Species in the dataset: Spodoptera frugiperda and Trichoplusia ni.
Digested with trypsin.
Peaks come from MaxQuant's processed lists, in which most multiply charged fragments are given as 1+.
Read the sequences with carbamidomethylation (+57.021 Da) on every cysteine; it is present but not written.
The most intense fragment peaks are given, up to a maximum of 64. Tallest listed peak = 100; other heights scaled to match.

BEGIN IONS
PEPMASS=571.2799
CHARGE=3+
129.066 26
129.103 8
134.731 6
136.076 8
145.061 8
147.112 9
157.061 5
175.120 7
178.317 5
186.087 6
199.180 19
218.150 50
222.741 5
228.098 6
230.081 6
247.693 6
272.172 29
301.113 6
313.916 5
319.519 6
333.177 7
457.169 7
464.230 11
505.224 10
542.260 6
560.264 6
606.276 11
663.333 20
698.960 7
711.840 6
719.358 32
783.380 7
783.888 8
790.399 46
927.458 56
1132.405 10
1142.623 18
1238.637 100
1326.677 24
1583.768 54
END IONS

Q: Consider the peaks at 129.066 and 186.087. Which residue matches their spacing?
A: Between the peaks lies a gap of 57.021, matching glycine (G), for which the residue mass is 57.021.

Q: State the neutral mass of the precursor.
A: 1710.818 Da, calculated as (m/z − 1.00728) × 3.

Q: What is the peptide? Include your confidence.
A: GAGSNSPTIHALTGDDAK
Probability: 99%

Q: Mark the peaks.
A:
- y12, 1238.64
- y9, 927.46
- y16, 1583.77
- y2, 218.15
- y8, 790.40
- y7, 719.36
- b2, 129.07
- y13++, 663.33
- y6, 606.28
- y9++, 464.23
- y5, 505.22
- y1, 147.11
- y1-H2O, 129.10
- int(GS), 145.06
- y16-H2O++ isotope, 783.89
- b6-NH3, 457.17
- y3, 333.18
- y16-H2O++, 783.38
- y14-NH3++, 711.84
- b3, 186.09

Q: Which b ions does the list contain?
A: b2 and b3.

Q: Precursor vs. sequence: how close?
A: The theoretical value, m/z 571.2797, yields a relative error of +0.3 ppm.

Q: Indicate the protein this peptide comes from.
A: Alanine--tRNA ligase (LOC113504918, A0A7E5WRG9, Trichoplusia ni), residues 759 to 776.

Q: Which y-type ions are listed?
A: y1, y2, y3, y5, y6, y7, y8, y9, y12, y13 and y16.